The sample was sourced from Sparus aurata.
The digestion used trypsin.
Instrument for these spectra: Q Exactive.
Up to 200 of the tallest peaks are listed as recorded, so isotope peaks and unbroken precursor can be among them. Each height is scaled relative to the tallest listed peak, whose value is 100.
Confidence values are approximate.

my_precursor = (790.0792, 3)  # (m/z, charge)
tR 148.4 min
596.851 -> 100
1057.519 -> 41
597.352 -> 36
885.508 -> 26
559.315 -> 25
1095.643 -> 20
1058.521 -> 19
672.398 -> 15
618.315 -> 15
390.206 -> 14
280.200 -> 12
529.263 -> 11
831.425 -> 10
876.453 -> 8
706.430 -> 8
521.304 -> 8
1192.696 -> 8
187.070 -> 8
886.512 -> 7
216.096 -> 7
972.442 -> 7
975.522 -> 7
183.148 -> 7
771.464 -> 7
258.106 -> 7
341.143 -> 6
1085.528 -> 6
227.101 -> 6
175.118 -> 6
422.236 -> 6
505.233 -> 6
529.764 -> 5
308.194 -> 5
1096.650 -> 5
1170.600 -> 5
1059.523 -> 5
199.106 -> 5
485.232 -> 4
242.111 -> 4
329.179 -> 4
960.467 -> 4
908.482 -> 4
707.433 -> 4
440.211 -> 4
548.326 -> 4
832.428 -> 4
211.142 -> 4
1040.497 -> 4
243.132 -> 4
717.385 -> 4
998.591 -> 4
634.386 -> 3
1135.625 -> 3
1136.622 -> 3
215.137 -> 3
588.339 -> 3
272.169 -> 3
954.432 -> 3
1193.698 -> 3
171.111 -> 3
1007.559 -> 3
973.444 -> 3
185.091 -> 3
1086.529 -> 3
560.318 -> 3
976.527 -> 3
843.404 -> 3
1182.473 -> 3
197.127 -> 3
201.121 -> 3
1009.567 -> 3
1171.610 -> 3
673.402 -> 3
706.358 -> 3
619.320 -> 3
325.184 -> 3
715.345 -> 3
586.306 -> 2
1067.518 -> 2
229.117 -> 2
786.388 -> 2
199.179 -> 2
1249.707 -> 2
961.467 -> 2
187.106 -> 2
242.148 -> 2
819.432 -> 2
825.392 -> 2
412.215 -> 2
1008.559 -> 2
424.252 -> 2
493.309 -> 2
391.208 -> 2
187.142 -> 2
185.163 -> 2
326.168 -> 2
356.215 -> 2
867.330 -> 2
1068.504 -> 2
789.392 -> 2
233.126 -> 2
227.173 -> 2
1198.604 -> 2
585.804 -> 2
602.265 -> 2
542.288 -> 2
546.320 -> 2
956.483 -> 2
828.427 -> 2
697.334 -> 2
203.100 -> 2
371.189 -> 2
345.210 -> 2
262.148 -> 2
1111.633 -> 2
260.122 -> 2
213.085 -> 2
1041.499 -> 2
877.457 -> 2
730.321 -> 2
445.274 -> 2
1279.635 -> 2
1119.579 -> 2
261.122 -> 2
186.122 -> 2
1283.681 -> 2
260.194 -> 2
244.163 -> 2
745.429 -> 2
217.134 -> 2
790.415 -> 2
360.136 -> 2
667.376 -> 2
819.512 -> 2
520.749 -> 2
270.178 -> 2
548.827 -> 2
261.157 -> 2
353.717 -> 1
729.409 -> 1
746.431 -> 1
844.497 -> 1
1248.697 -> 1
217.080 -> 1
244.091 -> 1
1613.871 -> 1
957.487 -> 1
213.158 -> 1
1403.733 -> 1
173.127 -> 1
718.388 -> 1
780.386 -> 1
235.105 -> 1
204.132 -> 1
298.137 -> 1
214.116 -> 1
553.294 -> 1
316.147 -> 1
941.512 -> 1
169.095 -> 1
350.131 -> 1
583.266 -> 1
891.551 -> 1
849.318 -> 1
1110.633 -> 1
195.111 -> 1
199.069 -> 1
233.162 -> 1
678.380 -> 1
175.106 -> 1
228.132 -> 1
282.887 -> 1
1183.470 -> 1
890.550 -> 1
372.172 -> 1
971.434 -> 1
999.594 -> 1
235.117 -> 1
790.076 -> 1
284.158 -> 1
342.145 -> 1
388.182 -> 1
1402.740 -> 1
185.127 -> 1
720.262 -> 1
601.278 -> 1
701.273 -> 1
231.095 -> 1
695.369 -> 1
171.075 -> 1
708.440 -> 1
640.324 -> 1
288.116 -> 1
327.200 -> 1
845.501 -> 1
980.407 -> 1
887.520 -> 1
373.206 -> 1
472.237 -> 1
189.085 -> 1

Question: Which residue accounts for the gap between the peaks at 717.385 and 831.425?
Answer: The gap comes to 114.040. The residue that fits is asparagine (N), residue mass 114.043.

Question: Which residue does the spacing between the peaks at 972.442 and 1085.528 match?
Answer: Difference 113.086, in line with leucine or isoleucine (L/I) (residue mass 113.084).

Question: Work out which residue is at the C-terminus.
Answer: It is arginine (R).

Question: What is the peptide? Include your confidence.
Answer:
  GEALTEEIELLLPENVIDGSAR 0.99

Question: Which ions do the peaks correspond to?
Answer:
1057.519 → y10
1058.521 → y10 M+1
618.315 → y6
390.206 → y4
529.263 → y10²⁺
831.425 → y8
187.070 → b2
216.096 → internal GSA
972.442 → b9
258.106 → b3
341.143 → internal PEN
1085.528 → b10
175.118 → y1
505.233 → y5
529.764 → y10²⁺ M+1
1170.600 → y11
1059.523 → y10 M+2
960.467 → y9
440.211 → internal PENV
832.428 → y8 M+1
1040.497 → y10-NH3
717.385 → y7
954.432 → b9-H2O
973.444 → b9 M+1
1086.529 → b10 M+1
843.404 → b8
1171.610 → y11 M+1
619.320 → y6 M+1
586.306 → y11²⁺ M+1
1067.518 → b10-H2O
961.467 → y9 M+1
825.392 → b8-H2O
391.208 → y4 M+1
356.215 → internal IEL
1198.604 → b11
585.804 → y11²⁺
371.189 → b4
1041.499 → y10-NH3 M+1
730.321 → b7
1283.681 → y12
790.415 → prec³⁺ M+1
360.136 → internal TEE
520.749 → y10-NH3²⁺
718.388 → y7 M+1
553.294 → internal PENVI
583.266 → b6-H2O
372.172 → internal EEI
790.076 → prec³⁺
342.145 → internal PEN M+1
601.278 → b6
327.200 → internal NVI
472.237 → b5

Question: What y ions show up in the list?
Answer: y1, y4, y5, y6, y7, y8, y9, y10, y11 and y12.

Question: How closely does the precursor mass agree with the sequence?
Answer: The calculated m/z equals 790.0796; accordingly, the error equals -0.5 ppm.

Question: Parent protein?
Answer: Alpha-2-macroglobulin domain-containing protein (LOC115568597, A0A671V1M2), residues 863 to 884; number of other genes with the same peptide: 1.

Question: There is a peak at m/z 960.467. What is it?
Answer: The signal at m/z 960.467 is annotated y9: the last 9 residues (ENVIDGSAR), charge 1+.